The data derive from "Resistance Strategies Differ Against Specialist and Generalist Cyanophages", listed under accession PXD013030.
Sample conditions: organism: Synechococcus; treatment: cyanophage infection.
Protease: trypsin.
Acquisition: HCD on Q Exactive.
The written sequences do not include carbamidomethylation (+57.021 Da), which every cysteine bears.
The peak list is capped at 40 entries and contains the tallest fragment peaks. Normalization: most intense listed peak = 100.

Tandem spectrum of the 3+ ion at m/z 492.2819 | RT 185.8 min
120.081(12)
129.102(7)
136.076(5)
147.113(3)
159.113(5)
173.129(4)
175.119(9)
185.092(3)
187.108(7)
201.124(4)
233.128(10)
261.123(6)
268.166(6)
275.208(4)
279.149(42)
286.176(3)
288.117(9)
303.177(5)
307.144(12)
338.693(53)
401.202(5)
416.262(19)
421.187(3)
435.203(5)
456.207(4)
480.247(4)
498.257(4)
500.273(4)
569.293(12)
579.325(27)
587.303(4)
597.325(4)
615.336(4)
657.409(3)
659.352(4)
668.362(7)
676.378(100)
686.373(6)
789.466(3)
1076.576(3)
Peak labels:
136.076 imm Y
159.113 a2
173.129 internal-LS-CO
175.119 y1
187.108 b2
201.124 internal-LS
233.128 internal-PY-CO
261.123 internal-PY
268.166 b3-H2O
286.176 b3
288.117 internal-SEA
303.177 y2
338.693 y5 2+
401.202 internal-LSEA
416.262 y3
579.325 y4
597.325 b6-H2O
615.336 b6
659.352 y5-NH3
668.362 b7-H2O
676.378 y5
686.373 b7
789.466 y6
1076.576 y9
Likeliest peptide: VSVLSEALPYIQR, very strong, 99%
Monoisotopic mass: 1473.8191 Da; Backbone bonds with an ion: 10 of 12; Order taken from the database: V1-S2, S5-E6